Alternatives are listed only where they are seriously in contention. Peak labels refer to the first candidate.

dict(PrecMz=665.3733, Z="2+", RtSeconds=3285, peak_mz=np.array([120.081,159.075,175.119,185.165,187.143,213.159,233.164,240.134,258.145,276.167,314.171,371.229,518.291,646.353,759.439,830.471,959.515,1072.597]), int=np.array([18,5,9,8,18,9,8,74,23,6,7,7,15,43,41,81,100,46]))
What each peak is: 175.119 [y1]; 276.167 [y2]; 518.291 [y4]; 646.353 [y5]; 759.439 [y6]; 830.471 [y7]; 959.515 [y8]; 1072.597 [y9]; 159.075 [b2]; 258.145 [b3]; 371.229 [b4]; 240.134 [b3-18]; 185.165 [int(VL-28)]; 213.159 [int(VL)]; 314.171 [int(LEA)]
Likeliest peptide: GTVLEALQELTR (0.99)
Elemental formula: C57H100N16O20 | Theoretical neutral mass: 1328.7300 Da | Precursor mass error: +1.6 ppm | Explained intensity: 92% | Cleavages seen: 9 of 11 | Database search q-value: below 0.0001 | Protein: SpoIIIJ-associated protein (RAM_48010, A0A9R0PGQ1) | Position in protein: 85-96 | Order taken from the database: G1-T2, E9-L10

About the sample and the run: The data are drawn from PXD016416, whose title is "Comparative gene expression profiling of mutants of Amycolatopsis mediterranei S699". The origin of the sample is Amycolatopsis mediterranei S699. Enzyme used for proteolysis: trypsin. MS used: Q Exactive.